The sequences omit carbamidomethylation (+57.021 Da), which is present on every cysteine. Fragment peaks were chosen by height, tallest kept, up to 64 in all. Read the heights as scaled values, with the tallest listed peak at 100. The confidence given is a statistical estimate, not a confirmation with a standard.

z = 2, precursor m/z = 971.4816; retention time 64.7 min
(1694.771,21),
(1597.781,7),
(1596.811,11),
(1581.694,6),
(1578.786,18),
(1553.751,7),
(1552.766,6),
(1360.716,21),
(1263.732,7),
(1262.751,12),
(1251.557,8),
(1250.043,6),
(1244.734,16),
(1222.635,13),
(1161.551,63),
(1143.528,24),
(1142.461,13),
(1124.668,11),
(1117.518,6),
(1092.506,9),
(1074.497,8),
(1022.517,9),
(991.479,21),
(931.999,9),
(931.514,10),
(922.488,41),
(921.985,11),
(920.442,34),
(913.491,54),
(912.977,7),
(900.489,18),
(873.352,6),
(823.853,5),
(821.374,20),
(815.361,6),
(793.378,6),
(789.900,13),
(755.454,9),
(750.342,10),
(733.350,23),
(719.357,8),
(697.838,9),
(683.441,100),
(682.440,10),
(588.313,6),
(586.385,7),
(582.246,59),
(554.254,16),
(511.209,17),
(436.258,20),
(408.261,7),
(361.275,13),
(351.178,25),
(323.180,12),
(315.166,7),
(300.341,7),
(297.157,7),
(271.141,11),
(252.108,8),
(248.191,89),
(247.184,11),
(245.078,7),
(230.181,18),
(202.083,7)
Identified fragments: y2 +PK(+4) = 248.191, y3 +I = 361.275, y6 +PGA = 586.385, y7 +P = 683.441, y10 +ATS(ph) = 1022.517, y14 = 1360.716, b3 +HGG = 252.108, b4 +V = 351.178, b5 +C = 511.209, b6 +A = 582.246, b8 +PA = 750.342, b9 +A = 821.374, b10 +V = 920.442, b11 +A = 991.479, b17 = 1581.694, b18 +I = 1694.771, y2-H2O = 230.181, y14-H3PO4 = 1262.751, b13-H3PO4 = 1161.551, b18-H3PO4 = 1596.811, a6 = 554.254, a9 = 793.378, p-H3PO4 2+ = 922.488, internal PPGAI = 436.258
First choice: HGGVCAPAAVATS(ph)PPGAIPK(+4) (probable, 95%) / HGGVCAPAAVAT(ph)SPPGAIPK(+4) (unlikely, 5%)
Modified residues: phosphorylation on S13 and a SILAC label on K20 | Elemental formula: C81H129[2H]4N24O27PS | Monoisotopic mass: 1940.9481 Da | Precursor error: +0.3 ppm | Backbone bonds with an ion: 12 of 19 | Organism: Homo sapiens | Stretches of unproven order: H1-G3, P7-A8, T12-S13, P15-A17, P19-K20

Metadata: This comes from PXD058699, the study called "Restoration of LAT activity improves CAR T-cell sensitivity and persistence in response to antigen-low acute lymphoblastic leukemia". This one is from Homo sapiens. Sample details: strain: Jurkat (CD22BBz CAR clone) co-incubated with NALM6; material: cells; time: 15 min co-incubation; extract: phosphopeptides (TiO2 and Fe-NTA enrichment); fraction: high pH fraction 11. Enzymatic digestion was performed using trypsin. Instrument: Q Exactive HF-X (fragmentation by HCD).